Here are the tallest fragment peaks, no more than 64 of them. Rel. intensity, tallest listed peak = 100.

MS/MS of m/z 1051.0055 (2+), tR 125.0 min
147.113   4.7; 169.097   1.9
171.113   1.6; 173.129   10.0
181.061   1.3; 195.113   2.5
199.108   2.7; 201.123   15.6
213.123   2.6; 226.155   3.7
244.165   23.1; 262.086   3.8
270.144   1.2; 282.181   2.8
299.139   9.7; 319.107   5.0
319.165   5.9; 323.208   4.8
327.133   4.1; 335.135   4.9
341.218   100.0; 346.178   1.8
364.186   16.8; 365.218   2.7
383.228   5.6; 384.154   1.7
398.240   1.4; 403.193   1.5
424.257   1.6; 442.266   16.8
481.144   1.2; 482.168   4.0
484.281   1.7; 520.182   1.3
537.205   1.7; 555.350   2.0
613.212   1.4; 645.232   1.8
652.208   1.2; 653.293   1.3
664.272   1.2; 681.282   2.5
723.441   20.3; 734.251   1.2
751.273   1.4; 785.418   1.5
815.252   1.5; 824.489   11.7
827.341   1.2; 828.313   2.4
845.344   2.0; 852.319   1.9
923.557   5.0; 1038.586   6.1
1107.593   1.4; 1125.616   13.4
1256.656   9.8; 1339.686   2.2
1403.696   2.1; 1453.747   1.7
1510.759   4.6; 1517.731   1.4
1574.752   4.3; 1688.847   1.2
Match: SLYYGNM(ox)MSDVTPALTPPK
Certainty: high
Other possibilities: -
Modified residues: oxidation on M7
Formula: C93H145N21O30S2
Monoisotopic mass: 2099.9908 Da
Mass error: +2.7 ppm
Intensity explained: 89%
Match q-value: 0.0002
From protein: Calnexin (cnx-1, P34652)
Organism: Caenorhabditis elegans
Observed mass: 2099.996 Da
Order not fixed by the main ion series: S1-L2, P13-A14
Marked peaks:
y1	147.11
int PA	169.10
int TP-CO	171.11
a2	173.13
int PP	195.11
int TP	199.11
b2	201.12
y2-H2O	226.16
y2	244.17
int NM(ox)	262.09
int TPA	270.14
int PAL	282.18
int YY-CO	299.14
int GNM(ox)	319.11
y3-H2O	323.21
int YY	327.13
int YGN	335.14
y3	341.22
b3-H2O	346.18
b3	364.19
int TPAL	383.23
int YYG	384.15
y4-H2O	424.26
y4	442.27
int M(ox)MSD	481.14
int YGNM(ox)	482.17
y5	555.35
b6-NH3	681.28
y7	723.44
y8	824.49
b7-H2O	827.34
b7	845.34
y9	923.56
y10	1038.59
y11	1125.62
y12	1256.66
y13-CH4SO	1339.69
y13	1403.70
y15-CH4SO	1510.76
y14	1517.73
y15	1574.75

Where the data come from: Organisms in this study: Caenorhabditis elegans and Homo sapiens. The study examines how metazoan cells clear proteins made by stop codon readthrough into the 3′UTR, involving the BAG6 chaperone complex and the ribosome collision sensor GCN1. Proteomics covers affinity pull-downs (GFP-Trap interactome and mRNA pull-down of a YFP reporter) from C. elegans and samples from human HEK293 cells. The proteins underwent trypsin digestion. Acquisition details: instrument Q Exactive HF, fragmentation HCD.